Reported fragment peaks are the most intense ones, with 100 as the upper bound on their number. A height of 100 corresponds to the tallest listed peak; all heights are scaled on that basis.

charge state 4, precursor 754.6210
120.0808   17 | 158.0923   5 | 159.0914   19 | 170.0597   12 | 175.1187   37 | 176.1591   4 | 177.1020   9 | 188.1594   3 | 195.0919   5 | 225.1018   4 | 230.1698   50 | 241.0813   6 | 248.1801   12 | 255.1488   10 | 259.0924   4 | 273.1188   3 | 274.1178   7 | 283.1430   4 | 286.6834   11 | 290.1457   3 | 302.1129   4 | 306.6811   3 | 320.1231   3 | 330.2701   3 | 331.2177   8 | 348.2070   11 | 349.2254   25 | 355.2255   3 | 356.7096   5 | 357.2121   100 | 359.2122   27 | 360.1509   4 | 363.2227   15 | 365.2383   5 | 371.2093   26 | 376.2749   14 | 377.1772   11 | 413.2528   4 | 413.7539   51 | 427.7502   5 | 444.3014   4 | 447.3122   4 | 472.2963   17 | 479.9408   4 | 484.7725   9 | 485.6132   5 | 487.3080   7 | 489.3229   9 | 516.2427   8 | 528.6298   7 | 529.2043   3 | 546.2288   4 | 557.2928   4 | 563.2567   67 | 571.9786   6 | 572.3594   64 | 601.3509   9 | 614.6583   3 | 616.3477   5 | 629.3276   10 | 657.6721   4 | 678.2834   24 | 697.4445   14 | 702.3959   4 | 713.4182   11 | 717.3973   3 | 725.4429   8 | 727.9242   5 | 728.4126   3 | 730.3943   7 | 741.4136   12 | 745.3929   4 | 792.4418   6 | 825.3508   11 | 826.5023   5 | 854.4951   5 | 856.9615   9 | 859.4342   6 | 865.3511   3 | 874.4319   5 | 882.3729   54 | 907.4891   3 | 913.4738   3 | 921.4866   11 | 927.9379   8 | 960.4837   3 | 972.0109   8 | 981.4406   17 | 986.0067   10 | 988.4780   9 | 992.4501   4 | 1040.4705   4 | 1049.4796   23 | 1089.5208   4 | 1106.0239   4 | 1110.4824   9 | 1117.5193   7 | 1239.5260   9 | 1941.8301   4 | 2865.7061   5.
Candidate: [TMT6plex]-ELM[Oxidation]WLNEK[TMT6plex]EEEEVGFDWSDR
Posterior probability: 90%
Calculated mass: 3014.4373 Da
Mass error: +5.8 ppm
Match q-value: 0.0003
Neutral mass: 3014.455 Da
Residues the ladder does not order: M3-W4, K8-E10
Fragment matches:
- y1, 175.12
- y2, 290.15
- y3, 377.18
- y4, 563.26
- y5, 678.28
- y6, 825.35
- y7, 882.37
- y8, 981.44
- y9, 1110.48
- y10, 1239.53
- y13^2, 927.94
- y14^2, 992.45
- y15^2, 1049.48
- y16^2, 1106.02
- b1, 359.21
- b2, 472.30
- y1-NH3, 158.09
- y2-NH3, 273.12
- y3-NH3, 360.15
- y4-NH3, 546.23
- y7-NH3, 865.35
- y15-H2O^2, 1040.47
- b4-CH4SO, 741.41
- b5-CH4SO, 854.50
- a1, 331.22
- a2, 444.30
- int(GFD), 320.12
- int(NEK[TMT6plex]), 601.35
- int(EK[TMT6plex]E), 616.35
- int(NEK[TMT6plex]E), 730.39
- int(EK[TMT6plex]EE), 745.39
- F immonium, 120.08
- W immonium, 159.09
- tag ion, 230.17

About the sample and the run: The sample analysed here came from Homo sapiens. Sample conditions: material: lung tissue; clinical group: never-smoker lung adenocarcinoma without EGFR or ALK alteration; extract: tryptic peptides, high-pH reversed-phase fraction, global proteome; fraction: 10. Protease: trypsin. The instrument in this experiment was Q Exactive; ions were fragmented by HCD.